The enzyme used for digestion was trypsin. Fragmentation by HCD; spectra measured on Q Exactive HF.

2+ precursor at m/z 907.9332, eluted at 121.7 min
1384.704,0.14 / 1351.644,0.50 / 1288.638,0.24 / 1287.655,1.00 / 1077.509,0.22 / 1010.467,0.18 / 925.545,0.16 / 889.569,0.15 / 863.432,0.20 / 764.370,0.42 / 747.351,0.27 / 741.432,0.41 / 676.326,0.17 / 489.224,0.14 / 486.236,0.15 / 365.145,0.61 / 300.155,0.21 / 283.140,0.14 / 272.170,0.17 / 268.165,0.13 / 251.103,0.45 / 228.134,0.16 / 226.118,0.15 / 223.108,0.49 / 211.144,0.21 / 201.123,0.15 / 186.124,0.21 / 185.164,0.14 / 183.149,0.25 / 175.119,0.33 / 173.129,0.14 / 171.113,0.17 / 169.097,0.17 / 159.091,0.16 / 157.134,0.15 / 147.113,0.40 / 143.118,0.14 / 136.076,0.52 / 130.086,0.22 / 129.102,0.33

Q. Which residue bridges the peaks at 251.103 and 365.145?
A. gap=114.042; residue=asparagine (N); residue mass=114.043

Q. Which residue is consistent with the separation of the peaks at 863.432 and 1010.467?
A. The spacing of 147.035 matches methionine (M) with oxidation, whose residue mass is 147.035.

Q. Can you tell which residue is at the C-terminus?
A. Arginine (R).

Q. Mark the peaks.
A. 175.119 y1 +R | 272.170 y2 +P | 764.370 y8 | 863.432 y9 +V | 1010.467 y10 +M(ox) | 1351.644 y13 +PLM | 676.326 y13++ | 251.103 b2 +SY | 365.145 b3 +N | 1077.509 y11-CH4SO | 1287.655 y13-CH4SO | 223.108 a2 | 183.149 int PL-CO | 211.144 int PL | 136.076 imm Y

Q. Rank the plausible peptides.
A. SYNVPLMM(ox)VGGGGYTPR 95%

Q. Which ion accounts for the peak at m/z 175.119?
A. That's y1 at m/z 175.119, in other words the last residue (R), charge 1+.

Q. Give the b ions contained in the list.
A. b2 and b3.

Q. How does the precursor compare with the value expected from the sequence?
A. The theoretical value, m/z 907.9318, yields a relative error of +1.5 ppm.

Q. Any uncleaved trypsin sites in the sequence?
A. No site was missed.